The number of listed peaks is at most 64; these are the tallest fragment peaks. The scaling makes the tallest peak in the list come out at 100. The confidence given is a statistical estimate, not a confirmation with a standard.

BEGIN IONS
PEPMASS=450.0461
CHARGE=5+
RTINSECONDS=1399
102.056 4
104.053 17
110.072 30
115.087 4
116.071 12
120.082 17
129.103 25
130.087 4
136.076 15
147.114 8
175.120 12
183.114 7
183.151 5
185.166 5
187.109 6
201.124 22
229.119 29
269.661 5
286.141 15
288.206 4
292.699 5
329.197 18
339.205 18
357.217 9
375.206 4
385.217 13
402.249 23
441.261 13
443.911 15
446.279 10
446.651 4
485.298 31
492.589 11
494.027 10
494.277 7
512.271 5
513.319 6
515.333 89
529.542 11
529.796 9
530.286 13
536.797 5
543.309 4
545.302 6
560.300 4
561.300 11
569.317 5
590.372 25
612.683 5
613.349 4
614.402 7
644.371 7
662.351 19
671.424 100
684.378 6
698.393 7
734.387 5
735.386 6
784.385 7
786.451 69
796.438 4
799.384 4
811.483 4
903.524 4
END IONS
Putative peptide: MAAHLENYHPLPVTLEVRR
Probability correct: 60%
Neutral mass: 2245.194 Da
Peak assignments: imm. E at 102.056, imm. M at 104.053, imm. H at 110.072, imm. Y at 136.076, y1 at 175.120, y8^2 at 485.298, y10^2 at 590.372, y15^3 at 612.683
Probable co-eluting peptide: LDGVLNLR, 2+, precursor 450.27. Ions: b2 at 229.119, b3 at 286.141, y3 at 402.249, y4 at 515.333, y5 at 614.402, y6 at 671.424, y7 at 786.451

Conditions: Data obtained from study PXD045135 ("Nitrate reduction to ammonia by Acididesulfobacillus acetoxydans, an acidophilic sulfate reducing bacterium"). The analysed material came from Acididesulfobacillus acetoxydans. Recorded for this sample: strain: DSM 29876; material: cells; medium: anoxic basal medium with glycerol and yeast extract; time: mid-exponential phase; treatment: nitrate as electron acceptor (20 mM nitrate). The protein sample was treated with trypsin for digestion. Instrument: Orbitrap Exploris 480, HCD.